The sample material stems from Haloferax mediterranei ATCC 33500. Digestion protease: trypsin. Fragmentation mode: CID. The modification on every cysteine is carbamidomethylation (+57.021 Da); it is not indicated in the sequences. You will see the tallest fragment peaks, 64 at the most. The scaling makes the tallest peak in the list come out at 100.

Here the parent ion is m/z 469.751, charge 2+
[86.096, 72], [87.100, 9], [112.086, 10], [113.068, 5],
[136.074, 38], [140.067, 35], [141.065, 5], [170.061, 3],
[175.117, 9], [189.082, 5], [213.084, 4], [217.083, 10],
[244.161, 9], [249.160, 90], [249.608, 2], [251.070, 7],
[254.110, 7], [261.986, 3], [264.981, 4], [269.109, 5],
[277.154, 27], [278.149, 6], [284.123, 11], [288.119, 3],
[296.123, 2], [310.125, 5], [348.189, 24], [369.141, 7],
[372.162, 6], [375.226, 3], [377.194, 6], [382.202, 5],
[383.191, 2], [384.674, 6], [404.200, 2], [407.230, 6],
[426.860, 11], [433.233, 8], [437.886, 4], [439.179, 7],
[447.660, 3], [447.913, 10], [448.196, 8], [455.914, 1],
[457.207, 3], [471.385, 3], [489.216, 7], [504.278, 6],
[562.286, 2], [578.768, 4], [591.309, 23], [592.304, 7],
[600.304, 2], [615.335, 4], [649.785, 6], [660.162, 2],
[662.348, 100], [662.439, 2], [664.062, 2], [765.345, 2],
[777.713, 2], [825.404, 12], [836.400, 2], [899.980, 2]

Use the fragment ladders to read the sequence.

The precursor ion (m/z 469.751, charge 2+) has a neutral mass of 937.487 Da.

y ions read from the C-terminal end; the starting point is water plus a proton (19.018):
y1 175.117: +156.099 = R
y(n) 504.278: +329.161 = a stretch that the mass alone does not identify
y(n) 591.309: +87.031 = S
y(n) 662.348: +71.039 = A
y(n) 825.404: +163.056 = Y
Gap from the last y ion to MH+: 113.09 = L/I

b series | from N-terminus | start H+ (1.007):
b2 277.154: +276.147 = perhaps L/I + Y (order unknown)
b3 348.189: +71.035 = A

That gives LYAS(329.161 Da)R; these steps do not settle the rest. L is written for L/I.

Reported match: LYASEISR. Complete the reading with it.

The gap of 329.161 is EIS, calculated 329.159.
Its calculated mass is 937.487 Da, and the precursor gives 937.487.

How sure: 99%
Ion assignments:
175.117  y1
504.278  y4
591.309  y5
662.348  y6
825.404  y7
277.154  b2
348.189  b3
404.200  y7-H2O²⁺
249.160  a2
217.083  int. SE
288.119  int. ASE
86.096  imm. L/I
112.086  imm. R-NH3
136.074  imm. Y
87.100  imm. L/I M+1